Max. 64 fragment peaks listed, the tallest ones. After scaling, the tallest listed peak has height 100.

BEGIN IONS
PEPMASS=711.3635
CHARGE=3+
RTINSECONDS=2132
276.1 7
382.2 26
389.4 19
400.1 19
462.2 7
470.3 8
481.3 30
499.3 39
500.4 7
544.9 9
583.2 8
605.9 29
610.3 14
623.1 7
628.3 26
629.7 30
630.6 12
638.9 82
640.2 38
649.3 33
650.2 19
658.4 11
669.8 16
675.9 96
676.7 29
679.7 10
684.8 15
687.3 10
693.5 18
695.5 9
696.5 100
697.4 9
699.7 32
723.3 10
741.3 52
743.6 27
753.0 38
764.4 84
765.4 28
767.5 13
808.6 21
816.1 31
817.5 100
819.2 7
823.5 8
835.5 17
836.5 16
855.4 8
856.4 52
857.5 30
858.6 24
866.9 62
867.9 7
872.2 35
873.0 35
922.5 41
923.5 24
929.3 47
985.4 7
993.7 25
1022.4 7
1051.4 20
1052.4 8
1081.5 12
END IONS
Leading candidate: AAGTVVQ[Deamidated]LDPQESADFLLEK
Probability correct: 99%
Other possibilities: n/a
Theoretical neutral mass: 2131.0685 Da; Mass error: +0.1 ppm; Intensity explained: 69%; Bonds covered: 13 of 19; Source protein: Electron transfer flavoprotein small subunit (B2M23_01175, A0AAC9W1U6); Protein positions: 234-253
Peak identities:
* 276.1 = y_2
* 649.3 = y_5
* 764.4 = y_6
* 835.5 = y_7
* 922.5 = y_8
* 462.2 = y_8++
* 1051.4 = y_9
* 638.9 = y_11++
* 696.5 = y_12++
* 753.0 = y_13++
* 817.5 = y_14++
* 866.9 = y_15++
* 400.1 = b_5
* 499.3 = b_6
* 628.3 = b_7
* 741.3 = b_8
* 856.4 = b_9
* 1081.5 = b_11
* 605.9 = b_12++
* 684.8 = b_14++
* 816.1 = b_16++
* 929.3 = b_18++
* 993.7 = b_19++
* 687.3 = y_12-H2O++
* 382.2 = b_5-H2O
* 610.3 = b_7-H2O
* 723.3 = b_8-H2O
* 675.9 = b_14-H2O++
* 500.4 = b_6 isotope
* 765.4 = y_6 isotope
* 857.5 = b_9 isotope
* 923.5 = y_8 isotope
* 1052.4 = y_9 isotope

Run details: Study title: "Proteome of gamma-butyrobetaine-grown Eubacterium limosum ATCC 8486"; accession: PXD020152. The specimen is from Eubacterium limosum. The sample: strain: ATCC 8486; genome: CP019962.1; material: cells; treatment: gamma-butyrobetaine as growth substrate; dose: 50 mM; medium: defined anaerobic low salt medium. Peptides were produced with trypsin as the protease. Source instrument: Orbitrap Fusion. MS2 resolution: low (0.5 m/z tolerance).